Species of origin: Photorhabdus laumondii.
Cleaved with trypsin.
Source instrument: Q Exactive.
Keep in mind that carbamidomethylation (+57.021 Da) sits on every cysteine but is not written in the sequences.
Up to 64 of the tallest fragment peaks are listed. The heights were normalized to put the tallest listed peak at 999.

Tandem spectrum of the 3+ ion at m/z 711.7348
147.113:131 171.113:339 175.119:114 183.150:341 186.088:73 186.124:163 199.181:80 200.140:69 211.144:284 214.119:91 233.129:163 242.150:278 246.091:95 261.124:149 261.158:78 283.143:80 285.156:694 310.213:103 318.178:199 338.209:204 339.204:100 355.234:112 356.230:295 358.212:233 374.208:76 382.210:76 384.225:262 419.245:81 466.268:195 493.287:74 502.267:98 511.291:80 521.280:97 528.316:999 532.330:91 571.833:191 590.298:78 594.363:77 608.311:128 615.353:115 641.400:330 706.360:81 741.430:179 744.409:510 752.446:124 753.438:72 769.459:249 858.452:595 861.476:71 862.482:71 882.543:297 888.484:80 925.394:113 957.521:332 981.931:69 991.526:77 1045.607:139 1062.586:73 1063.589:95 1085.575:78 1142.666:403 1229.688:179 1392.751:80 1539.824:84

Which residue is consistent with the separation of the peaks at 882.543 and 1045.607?
The residue matching the gap of 163.064 is tyrosine (Y), residue mass 163.063.

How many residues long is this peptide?
Length: 19 residues.

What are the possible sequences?
  VANVPIFYSPYLQLPIGNK - 90%

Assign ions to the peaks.
147.11 is y1; 171.11 is b2; 183.15 is int PI-CO; 186.09 is int AN; 186.12 is int NV-CO; 211.14 is int PI; 214.12 is int NV; 233.13 is int PY-CO; 242.15 is int LQ; 261.12 is int PY; 261.16 is y2; 285.16 is b3; 310.21 is int VPI; 318.18 is y3; 339.20 is int QLP; 355.23 is int LQL; 356.23 is a4; 358.21 is int PIF; 374.21 is int PYL; 382.21 is int ANVP; 384.23 is b4; 502.27 is int PYLQ; 511.29 is y5-NH3; 521.28 is int PIFY; 528.32 is y5; 571.83 is y10^2; 594.36 is b6; 608.31 is int PIFYS; 615.35 is y11^2; 641.40 is y6; 741.43 is b7; 769.46 is y7; 882.54 is y8; 991.53 is b9; 1045.61 is y9; 1142.67 is y10; 1229.69 is y11; 1392.75 is y12; 1539.82 is y13